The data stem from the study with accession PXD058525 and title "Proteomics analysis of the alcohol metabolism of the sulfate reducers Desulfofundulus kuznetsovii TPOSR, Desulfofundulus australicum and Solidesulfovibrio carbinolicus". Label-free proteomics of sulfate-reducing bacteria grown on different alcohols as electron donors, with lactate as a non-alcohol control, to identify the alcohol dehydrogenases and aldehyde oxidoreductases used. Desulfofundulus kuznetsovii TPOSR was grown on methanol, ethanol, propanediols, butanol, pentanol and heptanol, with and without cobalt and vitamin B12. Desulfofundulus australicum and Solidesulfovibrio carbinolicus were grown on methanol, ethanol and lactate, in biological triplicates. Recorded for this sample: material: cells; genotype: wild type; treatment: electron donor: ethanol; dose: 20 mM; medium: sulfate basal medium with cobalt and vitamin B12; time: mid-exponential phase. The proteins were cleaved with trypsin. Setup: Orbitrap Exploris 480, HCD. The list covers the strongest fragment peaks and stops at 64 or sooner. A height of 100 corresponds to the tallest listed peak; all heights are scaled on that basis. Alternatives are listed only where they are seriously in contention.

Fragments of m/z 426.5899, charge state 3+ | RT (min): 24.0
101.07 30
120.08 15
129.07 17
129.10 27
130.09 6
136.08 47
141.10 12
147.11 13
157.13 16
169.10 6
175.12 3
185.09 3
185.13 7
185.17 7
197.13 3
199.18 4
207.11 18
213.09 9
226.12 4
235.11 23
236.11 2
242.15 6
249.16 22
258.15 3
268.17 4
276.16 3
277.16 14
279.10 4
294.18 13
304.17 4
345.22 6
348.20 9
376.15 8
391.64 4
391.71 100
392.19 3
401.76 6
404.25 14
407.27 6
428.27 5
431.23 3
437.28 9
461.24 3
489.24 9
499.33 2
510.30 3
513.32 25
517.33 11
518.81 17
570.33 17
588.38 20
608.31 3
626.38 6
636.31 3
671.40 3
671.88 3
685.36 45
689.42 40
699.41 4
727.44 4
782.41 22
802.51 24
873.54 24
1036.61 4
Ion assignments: Imm-Y (136.08), y6 (689.42), a2 (101.07), y1-H2O (129.10), y7 (802.51), y8 (873.54), y5 (588.38), b2 (129.07), y9^2+ (518.81), y3 (404.25), y1 (147.11), y4 (517.33), int. ALY (348.20), y8^2+ (437.28), b3 (242.15), y1-NH3 (130.09), y6^2+ (345.22), y7^2+ (401.76), y8-H2O^2+ (428.27), y9 (1036.61), y2-H2O (258.15), y9-NH3^2+ (510.30), y2 (276.16), y4-H2O (499.33)
Sequence: GALYALTAIKEK
ID confidence: high
Lower-ranked matches: none close
Formula: C59H100N14O17
Calculated monoisotopic mass: 1276.7391 Da
Bond coverage: 10 of 11
From protein: Large ribosomal subunit protein uL10 (rplJ, A0A4P6HP54)
Location: 158-169